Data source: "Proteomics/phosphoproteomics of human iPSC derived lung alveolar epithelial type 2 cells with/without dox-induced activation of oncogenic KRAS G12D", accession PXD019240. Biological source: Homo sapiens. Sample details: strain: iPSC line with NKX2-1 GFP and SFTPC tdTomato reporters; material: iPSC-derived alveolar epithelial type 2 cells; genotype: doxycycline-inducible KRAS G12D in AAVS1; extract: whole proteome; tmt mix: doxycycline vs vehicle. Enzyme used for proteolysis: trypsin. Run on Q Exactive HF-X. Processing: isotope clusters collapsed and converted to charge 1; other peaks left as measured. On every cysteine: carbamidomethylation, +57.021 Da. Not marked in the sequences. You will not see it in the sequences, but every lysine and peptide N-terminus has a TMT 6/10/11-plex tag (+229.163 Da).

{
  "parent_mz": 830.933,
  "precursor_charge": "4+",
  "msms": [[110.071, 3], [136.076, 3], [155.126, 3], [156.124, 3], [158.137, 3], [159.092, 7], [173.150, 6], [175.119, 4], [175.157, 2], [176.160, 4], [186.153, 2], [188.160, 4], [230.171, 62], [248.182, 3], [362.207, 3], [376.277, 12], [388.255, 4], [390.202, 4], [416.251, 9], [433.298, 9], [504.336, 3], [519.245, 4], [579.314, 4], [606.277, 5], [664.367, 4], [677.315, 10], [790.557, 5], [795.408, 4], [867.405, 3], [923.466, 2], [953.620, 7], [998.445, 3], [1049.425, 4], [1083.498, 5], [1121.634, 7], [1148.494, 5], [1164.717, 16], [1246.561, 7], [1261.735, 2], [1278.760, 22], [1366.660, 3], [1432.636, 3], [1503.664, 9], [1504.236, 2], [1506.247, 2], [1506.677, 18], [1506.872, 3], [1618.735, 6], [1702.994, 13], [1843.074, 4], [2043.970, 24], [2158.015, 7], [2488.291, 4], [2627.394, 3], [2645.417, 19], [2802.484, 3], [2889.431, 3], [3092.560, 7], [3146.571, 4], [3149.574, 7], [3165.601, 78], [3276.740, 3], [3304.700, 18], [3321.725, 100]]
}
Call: unidentified